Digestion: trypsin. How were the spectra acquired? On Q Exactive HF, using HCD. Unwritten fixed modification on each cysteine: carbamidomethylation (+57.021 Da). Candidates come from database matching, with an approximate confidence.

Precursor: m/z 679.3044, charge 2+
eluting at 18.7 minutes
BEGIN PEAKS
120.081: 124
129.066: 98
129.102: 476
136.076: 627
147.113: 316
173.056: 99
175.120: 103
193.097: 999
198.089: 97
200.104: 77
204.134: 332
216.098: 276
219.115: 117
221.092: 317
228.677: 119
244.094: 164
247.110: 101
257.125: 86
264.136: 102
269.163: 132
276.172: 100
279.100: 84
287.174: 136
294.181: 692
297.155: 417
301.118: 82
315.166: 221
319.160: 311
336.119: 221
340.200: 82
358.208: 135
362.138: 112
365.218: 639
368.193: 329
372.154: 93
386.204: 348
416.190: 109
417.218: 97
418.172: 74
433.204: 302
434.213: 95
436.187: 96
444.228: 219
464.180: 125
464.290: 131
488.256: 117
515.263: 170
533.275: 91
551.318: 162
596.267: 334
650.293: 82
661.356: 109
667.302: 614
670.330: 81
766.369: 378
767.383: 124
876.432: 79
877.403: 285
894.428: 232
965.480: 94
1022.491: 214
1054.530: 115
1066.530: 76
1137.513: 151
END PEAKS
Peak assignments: 319.160 = y(3), 433.204 = y(4), 596.267 = y(5), 667.302 = y(6), 894.428 = y(8), 965.480 = y(9), 464.180 = b(4), 876.432 = y(8)-18, 877.403 = y(8)-17, 136.076 = Y immonium
ID: YNDAVQAYNQTA
P(correct): 98%
Could also be: none
Modifications: none; Formula: C58H84N16O22; Theoretical neutral mass: 1356.5946 Da; Precursor mass error: -0.3 ppm; Cleavages seen: 6 of 11; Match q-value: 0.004; Cleavage: one end was not made by the enzyme